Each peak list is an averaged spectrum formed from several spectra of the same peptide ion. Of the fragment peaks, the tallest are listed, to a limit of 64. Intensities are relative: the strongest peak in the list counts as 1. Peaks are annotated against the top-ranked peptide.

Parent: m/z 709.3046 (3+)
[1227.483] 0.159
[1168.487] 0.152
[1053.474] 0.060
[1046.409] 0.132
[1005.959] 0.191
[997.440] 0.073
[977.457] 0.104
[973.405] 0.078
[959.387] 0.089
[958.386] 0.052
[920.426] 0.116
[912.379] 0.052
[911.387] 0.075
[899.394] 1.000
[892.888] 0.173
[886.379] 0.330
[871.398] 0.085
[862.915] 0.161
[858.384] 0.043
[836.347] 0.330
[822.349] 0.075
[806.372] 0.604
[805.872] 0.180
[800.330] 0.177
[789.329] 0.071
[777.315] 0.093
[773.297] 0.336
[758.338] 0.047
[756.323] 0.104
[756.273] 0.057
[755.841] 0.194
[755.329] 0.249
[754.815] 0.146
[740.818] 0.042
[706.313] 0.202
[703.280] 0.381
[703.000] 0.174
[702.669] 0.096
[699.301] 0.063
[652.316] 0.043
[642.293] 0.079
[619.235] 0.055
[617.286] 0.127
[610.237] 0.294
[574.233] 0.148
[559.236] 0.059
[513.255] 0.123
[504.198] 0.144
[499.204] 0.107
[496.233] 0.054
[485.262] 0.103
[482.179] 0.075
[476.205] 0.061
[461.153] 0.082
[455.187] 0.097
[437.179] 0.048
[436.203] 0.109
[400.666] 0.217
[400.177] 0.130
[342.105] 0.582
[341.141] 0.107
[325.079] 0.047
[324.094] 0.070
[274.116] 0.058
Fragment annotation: y2 = 342.105 | y3 = 455.187 | y7 = 958.386 | y10 = 1227.483 | b2 = 324.094 | b3 = 461.153 | b4 = 574.233 | b5 = 703.280 | b6 = 800.330 | b6++ = 400.666 | b7 = 899.394 | b9 = 1053.474 | b10 = 1168.487 | b13++ = 754.815 | b14++ = 836.347 | b15++ = 892.888 | y3-H2O = 437.179 | a7 = 871.398 | PDQ internal = 341.141 | PGDPD internal = 482.179 | PDQY internal = 504.198 | PGDPDQ internal = 610.237 | PDQYI internal = 617.286 | PDQYIC[Carbamidomethyl] internal = 777.315 | b13++ M+1 = 755.329 | b13++ M+2 = 755.841
Sequences that fit:
* C[Carbamidomethyl]YHIEPVPGDPDQYIC[Carbamidomethyl]Y (confidence 0.99)
Elemental formula: C95H132N22O30S2 | Theoretical neutral mass: 2124.8921 Da | Intensity explained: 54% | From protein: Ribulose bisphosphate carboxylase large chain (rbcL, P00874) | Location: 84-100 | Protein's organism: Zea mays

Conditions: The origin of the sample is Zea mays. MS/MS fragmentation: CID.